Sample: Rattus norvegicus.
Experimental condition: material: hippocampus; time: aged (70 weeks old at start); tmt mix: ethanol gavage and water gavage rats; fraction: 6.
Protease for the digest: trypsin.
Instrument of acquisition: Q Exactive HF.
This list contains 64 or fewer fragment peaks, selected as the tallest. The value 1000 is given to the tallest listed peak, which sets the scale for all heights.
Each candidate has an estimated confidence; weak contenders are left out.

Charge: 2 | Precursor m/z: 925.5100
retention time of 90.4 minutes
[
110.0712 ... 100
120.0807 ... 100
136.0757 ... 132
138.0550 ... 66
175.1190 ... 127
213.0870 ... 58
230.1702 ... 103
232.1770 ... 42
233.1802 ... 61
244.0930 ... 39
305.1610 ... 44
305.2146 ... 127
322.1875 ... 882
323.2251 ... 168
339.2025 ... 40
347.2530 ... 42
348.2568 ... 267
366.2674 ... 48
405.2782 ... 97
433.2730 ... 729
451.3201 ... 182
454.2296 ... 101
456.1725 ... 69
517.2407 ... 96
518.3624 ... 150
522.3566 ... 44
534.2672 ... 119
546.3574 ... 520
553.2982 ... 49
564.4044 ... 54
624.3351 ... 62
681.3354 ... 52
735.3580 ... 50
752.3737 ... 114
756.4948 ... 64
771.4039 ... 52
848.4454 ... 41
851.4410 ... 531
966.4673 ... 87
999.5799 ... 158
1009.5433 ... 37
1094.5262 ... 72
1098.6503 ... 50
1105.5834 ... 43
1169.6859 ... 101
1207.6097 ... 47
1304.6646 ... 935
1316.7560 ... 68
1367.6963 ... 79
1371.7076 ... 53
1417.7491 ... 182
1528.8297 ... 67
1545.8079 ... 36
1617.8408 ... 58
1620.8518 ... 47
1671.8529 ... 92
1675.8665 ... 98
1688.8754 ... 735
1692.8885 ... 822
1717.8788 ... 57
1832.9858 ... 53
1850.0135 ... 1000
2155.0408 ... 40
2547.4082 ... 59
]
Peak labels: y1 +R at 175.1190, y2 +F at 322.1875, y4 +PD at 534.2672, y5 +F at 681.3354, y6 +A at 752.3737, y7 +V at 851.4410, y8 +D at 966.4673, y9 +Q at 1094.5262, y10 +L at 1207.6097, y11 +P at 1304.6646, y12 +I at 1417.7491, b1 +(+304.21)-Q at 433.2730, b2 +I at 546.3574, b4 +PL at 756.4948, b6 +QD at 999.5799, b7 +V at 1098.6503, b8 +A at 1169.6859, b9 +F at 1316.7560, b11 +PD at 1528.8297, y2-NH3 at 305.1610, y4-NH3 at 517.2407, a1 at 405.2782, a2 at 518.3624, parent at 1850.0135, int(PD) at 213.0870, int(QD) at 244.0930, int(PLQ) at 339.2025, int(PLQD) at 454.2296, int(PLQDV) at 553.2982, int(PLQDVA) at 624.3351, imm. F at 120.0807, intact tag at 305.2146
Assignment: (+304.21)-QIPLQDVAFPDFR
Match confidence: confident, 99%
PTMs: a TMTpro tag on the N-terminus
Formula: C80[13C]7H133N19[15N]2O23
Precursor error: -0.2 ppm
Share of listed intensity explained: 64%
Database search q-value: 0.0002
Stretches of unproven order: P10-D11